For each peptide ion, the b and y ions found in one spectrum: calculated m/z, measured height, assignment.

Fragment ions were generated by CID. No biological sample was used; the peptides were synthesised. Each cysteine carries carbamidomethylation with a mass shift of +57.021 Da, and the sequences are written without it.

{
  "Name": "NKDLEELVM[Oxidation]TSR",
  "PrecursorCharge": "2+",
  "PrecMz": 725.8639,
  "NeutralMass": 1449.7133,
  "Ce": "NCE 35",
  "peak_list": [[243.145, 15, "b(2)"], [262.151, 6, "y(2)"], [358.172, 23, "b(3)"], [363.199, 18, "y(3)"], [365.174, 1, "b(6)(2+)"], [426.218, 2, "y(7)(2+)"], [471.251, 20, "b(8)(2+)"], [471.256, 20, "b(4)"], [510.234, 48, "y(4)"], [544.768, 1, "b(9)(2+)"], [547.282, 1, "y(9)(2+)"], [600.299, 36, "b(5)"], [604.795, 1, "y(10)(2+)"], [609.302, 52, "y(5)"], [638.808, 1, "b(11)(2+)"], [668.842, 29, "y(11)(2+)"], [729.341, 1, "b(6)"], [842.425, 32, "b(7)"], [851.429, 80, "y(7)"], [941.494, 35, "b(8)"], [980.472, 83, "y(8)"], [1088.529, 10, "b(9)"], [1093.556, 67, "y(9)"], [1189.577, 4, "b(10)"], [1208.583, 100, "y(10)"], [1276.609, 5, "b(11)"], [1336.678, 1, "y(11)"]]
}

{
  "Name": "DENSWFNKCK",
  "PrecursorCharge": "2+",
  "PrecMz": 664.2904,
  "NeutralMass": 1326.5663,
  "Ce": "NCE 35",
  "peak_list": [[245.077, 11, "b(2)"], [307.143, 20, "y(2)"], [348.679, 1, "y(5)(2+)"], [359.120, 7, "b(3)"], [435.238, 8, "y(3)"], [441.718, 3, "y(6)(2+)"], [446.152, 12, "b(4)"], [485.234, 7, "y(7)(2+)"], [511.222, 2, "b(8)(2+)"], [542.256, 79, "y(8)(2+)"], [549.281, 27, "y(4)"], [591.238, 1, "b(9)(2+)"], [606.777, 100, "y(9)(2+)"], [632.231, 7, "b(5)"], [696.350, 51, "y(5)"], [779.299, 3, "b(6)"], [882.429, 34, "y(6)"], [893.342, 2, "b(7)"], [969.461, 26, "y(7)"], [1021.437, 3, "b(8)"], [1083.504, 11, "y(8)"], [1181.468, 12, "b(9)"]]
}

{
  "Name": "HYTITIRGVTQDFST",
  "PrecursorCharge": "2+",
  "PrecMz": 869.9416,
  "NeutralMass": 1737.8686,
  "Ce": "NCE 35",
  "peak_list": [[301.130, 33, "b(2)"], [354.166, 1, "y(3)"], [402.177, 4, "b(3)"], [443.251, 1, "b(7)(2+)"], [469.193, 2, "y(4)"], [505.749, 1, "y(9)(2+)"], [515.261, 4, "b(4)"], [521.296, 1, "b(9)(2+)"], [562.291, 1, "y(10)(2+)"], [571.819, 3, "b(10)(2+)"], [597.251, 4, "y(5)"], [616.309, 4, "b(5)"], [635.849, 15, "b(11)(2+)"], [693.362, 83, "b(12)(2+)"], [698.299, 10, "y(6)"], [719.880, 1, "y(13)(2+)"], [729.393, 8, "b(6)"], [766.896, 100, "b(13)(2+)"], [797.368, 1, "y(7)"], [801.412, 47, "y(14)(2+)"], [810.412, 98, "b(14)(2+)"], [854.389, 6, "y(8)"], [885.494, 13, "b(7)"], [942.516, 2, "b(8)"], [1010.490, 20, "y(9)"], [1041.584, 38, "b(9)"], [1123.574, 13, "y(10)"], [1142.632, 11, "b(10)"], [1224.622, 23, "y(11)"], [1270.690, 12, "b(11)"], [1337.706, 15, "y(12)"], [1385.717, 6, "b(12)"], [1438.754, 57, "y(13)"], [1532.786, 3, "b(13)"], [1601.817, 10, "y(14)"], [1619.818, 1, "b(14)"]]
}